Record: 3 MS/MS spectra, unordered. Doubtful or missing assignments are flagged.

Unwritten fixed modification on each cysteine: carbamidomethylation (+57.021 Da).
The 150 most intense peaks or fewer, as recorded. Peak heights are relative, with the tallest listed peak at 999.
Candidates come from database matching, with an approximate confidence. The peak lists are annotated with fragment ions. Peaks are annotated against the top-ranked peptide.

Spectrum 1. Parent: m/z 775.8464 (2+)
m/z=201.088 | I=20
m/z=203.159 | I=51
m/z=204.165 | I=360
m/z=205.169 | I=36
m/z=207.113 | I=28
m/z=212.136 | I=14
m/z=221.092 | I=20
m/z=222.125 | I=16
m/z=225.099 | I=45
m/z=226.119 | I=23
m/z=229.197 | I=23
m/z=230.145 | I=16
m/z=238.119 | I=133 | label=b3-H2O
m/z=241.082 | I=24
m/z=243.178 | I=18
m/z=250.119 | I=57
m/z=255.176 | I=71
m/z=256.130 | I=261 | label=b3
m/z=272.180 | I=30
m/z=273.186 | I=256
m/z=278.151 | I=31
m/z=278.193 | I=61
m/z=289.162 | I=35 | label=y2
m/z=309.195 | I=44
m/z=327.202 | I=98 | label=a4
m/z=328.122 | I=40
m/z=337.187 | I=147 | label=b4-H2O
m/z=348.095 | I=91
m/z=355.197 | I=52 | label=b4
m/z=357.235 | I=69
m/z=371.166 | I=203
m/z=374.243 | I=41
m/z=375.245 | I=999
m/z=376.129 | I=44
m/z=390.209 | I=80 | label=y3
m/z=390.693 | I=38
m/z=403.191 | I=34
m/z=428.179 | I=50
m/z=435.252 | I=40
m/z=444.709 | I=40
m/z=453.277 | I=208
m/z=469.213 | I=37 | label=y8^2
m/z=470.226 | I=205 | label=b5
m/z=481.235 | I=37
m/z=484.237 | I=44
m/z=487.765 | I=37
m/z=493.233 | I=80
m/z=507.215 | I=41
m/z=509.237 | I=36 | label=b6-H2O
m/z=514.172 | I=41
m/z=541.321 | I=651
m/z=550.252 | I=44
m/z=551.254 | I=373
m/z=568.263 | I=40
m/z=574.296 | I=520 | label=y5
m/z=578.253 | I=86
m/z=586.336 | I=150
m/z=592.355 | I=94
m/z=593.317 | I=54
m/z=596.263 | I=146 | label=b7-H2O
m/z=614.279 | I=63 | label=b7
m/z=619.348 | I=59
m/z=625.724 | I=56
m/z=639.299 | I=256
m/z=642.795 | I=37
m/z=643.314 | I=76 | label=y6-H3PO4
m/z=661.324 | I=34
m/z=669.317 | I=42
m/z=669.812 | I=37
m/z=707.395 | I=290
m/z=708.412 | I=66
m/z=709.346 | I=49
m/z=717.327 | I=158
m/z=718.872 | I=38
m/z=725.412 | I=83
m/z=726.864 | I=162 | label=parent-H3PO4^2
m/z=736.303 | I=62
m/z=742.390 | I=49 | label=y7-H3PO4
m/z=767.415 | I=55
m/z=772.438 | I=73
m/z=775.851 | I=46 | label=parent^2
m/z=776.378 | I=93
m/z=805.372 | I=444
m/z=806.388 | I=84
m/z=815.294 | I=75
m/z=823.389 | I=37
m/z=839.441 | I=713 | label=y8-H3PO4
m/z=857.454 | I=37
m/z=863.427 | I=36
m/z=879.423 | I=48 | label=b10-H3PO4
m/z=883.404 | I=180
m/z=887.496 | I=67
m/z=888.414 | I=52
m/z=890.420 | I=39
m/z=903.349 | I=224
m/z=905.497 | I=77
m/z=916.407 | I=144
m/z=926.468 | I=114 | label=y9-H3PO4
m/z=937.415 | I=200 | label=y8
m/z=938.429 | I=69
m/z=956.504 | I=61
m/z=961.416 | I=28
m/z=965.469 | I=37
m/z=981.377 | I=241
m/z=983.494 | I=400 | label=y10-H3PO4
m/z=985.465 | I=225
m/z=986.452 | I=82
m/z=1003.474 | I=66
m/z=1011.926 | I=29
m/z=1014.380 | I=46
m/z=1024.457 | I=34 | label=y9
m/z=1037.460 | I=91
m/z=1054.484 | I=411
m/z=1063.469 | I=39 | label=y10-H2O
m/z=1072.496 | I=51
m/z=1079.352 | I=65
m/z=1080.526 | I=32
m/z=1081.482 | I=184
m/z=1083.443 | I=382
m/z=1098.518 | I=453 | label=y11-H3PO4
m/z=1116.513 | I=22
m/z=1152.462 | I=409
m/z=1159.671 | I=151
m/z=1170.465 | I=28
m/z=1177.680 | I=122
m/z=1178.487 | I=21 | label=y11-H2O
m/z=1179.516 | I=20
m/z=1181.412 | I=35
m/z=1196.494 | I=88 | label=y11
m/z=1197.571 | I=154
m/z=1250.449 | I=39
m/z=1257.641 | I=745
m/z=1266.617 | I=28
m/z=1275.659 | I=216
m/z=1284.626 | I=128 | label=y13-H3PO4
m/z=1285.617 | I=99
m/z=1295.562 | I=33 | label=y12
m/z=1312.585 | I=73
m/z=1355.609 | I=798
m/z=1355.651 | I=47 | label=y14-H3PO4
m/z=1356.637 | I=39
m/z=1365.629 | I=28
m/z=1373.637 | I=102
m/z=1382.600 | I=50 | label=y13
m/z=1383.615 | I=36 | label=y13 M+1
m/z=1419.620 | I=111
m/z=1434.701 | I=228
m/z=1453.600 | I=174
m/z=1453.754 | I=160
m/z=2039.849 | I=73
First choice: PASVDGSPVS[Phospho]PSTNR (0.99)
Chemical formula: C60H100N19O27P; Mass error: +0.6 ppm; Bond coverage: 9 of 14; Source protein: Insulin receptor substrate 1 (IRS1, P35568)

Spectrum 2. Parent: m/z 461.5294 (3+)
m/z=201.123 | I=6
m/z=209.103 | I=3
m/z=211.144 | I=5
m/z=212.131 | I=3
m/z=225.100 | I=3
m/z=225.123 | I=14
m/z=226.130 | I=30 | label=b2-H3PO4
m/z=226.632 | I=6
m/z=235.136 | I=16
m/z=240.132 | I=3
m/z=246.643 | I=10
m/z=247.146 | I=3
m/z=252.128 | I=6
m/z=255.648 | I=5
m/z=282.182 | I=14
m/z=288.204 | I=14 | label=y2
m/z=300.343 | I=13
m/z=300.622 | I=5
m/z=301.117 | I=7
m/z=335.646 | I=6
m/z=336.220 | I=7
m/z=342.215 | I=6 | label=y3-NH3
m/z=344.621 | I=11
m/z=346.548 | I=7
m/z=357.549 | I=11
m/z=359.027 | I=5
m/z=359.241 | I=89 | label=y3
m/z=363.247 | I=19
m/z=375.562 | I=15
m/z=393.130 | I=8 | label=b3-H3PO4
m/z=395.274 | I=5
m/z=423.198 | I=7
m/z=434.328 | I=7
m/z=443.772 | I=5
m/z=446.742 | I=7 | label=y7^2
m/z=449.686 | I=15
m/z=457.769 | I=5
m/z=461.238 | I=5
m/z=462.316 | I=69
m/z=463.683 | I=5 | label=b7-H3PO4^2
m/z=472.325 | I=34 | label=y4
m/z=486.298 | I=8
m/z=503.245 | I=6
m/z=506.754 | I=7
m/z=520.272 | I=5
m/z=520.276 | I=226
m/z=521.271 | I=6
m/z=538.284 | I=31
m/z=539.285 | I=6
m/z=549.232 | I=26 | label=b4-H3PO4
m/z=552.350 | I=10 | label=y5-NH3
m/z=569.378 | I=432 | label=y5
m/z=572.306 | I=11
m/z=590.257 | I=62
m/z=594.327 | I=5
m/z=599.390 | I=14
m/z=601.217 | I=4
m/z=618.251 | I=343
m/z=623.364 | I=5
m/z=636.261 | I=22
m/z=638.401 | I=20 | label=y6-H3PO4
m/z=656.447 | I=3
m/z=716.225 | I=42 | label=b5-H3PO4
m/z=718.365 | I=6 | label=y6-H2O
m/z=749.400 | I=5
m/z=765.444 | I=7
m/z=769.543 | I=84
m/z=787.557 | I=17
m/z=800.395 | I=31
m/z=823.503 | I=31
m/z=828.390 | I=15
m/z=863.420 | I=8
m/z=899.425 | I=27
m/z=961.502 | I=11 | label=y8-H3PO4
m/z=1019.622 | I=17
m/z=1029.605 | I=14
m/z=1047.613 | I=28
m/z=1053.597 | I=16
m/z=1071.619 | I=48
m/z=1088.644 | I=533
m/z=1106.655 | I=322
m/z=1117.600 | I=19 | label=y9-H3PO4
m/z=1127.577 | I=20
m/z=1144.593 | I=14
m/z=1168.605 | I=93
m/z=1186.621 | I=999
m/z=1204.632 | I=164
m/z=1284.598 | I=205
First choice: S[Phospho]RS[Phospho]RS[Phospho]PLAIR (0.99)
Chemical formula: C47H90N19O23P3; Mass error: -0.4 ppm; Bond coverage: 5 of 9; Source protein: Serine/arginine repetitive matrix protein 2 (SRRM2, Q9UQ35)

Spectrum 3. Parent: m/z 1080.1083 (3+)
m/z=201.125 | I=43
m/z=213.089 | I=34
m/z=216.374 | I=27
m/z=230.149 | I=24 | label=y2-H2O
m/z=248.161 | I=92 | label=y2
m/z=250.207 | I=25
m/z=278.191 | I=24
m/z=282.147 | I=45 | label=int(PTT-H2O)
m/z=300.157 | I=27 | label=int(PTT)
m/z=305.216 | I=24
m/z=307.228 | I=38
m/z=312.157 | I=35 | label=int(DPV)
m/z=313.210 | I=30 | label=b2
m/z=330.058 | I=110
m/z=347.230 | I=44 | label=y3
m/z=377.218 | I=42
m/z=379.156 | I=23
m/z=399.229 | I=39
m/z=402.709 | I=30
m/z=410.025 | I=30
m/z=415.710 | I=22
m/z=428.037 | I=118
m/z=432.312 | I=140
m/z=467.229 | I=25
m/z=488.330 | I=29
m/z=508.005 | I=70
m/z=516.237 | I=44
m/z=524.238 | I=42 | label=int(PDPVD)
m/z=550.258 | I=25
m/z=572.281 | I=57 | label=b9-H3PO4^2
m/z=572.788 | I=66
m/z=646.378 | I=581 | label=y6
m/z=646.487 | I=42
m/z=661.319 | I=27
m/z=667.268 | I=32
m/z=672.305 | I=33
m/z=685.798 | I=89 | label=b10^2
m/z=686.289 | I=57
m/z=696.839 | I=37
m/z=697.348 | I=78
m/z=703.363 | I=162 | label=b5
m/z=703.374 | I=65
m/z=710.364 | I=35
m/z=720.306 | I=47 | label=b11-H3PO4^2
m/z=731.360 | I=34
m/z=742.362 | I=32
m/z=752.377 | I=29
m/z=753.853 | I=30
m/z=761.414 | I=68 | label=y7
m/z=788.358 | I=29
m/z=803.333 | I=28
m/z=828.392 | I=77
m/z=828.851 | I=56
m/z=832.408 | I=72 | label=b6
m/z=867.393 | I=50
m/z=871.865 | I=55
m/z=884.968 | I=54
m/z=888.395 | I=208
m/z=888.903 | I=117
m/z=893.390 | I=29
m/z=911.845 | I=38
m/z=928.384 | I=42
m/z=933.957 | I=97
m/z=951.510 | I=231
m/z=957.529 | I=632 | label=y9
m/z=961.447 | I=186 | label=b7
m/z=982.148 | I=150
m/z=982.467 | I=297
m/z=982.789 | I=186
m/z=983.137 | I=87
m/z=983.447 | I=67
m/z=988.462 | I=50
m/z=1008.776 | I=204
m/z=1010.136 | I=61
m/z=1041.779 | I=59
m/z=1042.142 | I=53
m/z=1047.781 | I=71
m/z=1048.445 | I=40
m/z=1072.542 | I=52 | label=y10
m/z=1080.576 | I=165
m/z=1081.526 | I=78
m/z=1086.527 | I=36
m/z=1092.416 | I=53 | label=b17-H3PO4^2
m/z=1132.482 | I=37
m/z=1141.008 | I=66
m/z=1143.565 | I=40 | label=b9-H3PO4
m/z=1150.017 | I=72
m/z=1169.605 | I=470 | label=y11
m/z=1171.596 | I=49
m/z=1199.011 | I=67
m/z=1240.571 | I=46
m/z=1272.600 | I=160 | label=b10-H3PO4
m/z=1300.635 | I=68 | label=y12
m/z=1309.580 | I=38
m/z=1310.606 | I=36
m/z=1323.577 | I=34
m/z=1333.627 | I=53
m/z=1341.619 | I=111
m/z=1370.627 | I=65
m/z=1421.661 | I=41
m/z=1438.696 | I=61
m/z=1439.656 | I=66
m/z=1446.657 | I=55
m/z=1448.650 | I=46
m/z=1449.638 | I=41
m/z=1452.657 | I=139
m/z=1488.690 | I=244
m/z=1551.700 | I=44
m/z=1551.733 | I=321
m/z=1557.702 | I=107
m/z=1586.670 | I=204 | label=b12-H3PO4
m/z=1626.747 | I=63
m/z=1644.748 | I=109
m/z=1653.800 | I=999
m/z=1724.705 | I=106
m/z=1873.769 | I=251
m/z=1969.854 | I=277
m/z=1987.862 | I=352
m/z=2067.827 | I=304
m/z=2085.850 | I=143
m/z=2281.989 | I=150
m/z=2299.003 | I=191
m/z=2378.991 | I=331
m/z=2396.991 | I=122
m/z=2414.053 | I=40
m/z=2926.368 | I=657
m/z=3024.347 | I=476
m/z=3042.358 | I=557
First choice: RRQFDEES[Phospho]LES[Phospho]FSS[Phospho]MPDPVDPTTVTK (0.50); alternatively RRQFDEES[Phospho]LES[Phospho]FS[Phospho]SMPDPVDPTTVTK (0.45)
Source protein: Pericentriolar material 1 protein (PCM1, Q15154)

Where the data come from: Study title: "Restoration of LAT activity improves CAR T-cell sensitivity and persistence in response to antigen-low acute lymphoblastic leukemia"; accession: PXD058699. The analysed material came from Homo sapiens. Proteins were subjected to digestion with trypsin. Instrument: Q Exactive HF-X. Fragment m/z values are singly charged equivalents where a charge could be assigned, and as recorded otherwise.